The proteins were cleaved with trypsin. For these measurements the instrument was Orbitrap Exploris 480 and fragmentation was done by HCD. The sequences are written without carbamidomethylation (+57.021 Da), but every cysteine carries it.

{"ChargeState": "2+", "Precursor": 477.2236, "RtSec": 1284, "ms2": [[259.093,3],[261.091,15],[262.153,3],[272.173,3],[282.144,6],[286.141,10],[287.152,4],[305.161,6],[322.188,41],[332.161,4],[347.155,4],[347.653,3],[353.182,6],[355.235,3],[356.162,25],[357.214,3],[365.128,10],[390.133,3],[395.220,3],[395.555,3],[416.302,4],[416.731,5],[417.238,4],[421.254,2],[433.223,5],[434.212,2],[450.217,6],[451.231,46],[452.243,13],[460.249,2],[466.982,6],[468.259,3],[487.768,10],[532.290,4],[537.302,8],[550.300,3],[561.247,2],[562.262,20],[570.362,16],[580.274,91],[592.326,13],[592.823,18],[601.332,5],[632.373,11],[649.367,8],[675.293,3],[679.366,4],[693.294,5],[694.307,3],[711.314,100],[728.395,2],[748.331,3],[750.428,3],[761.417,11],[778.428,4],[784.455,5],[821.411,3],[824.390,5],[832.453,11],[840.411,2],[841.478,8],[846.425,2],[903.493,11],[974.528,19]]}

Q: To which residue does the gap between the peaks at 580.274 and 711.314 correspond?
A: Gap 131.040: methionine (M), residue mass 131.040.

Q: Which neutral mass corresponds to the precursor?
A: Mass (neutral) 952.433 Da, computed as (m/z − 1.00728) × 2.

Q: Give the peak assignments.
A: y5 at 711.314; y4 at 580.274; y3 at 451.231; y2 at 322.188; y5^2 at 356.162; y4-18 at 562.262; internal-ME at 261.091; y2-17 at 305.161; y3-18 at 433.223; y5-18^2 at 347.155; internal-MEE at 390.133; internal-EE at 259.093

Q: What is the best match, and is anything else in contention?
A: {"ELMEEFR": "99%"}
Apparently also in the isolation window: LLQVAAAESELRK [z=3] - b3 at 355.235; y3 at 416.302; y5 at 632.373; y6 at 761.417; y7 at 832.453; y8 at 903.493; y9 at 974.528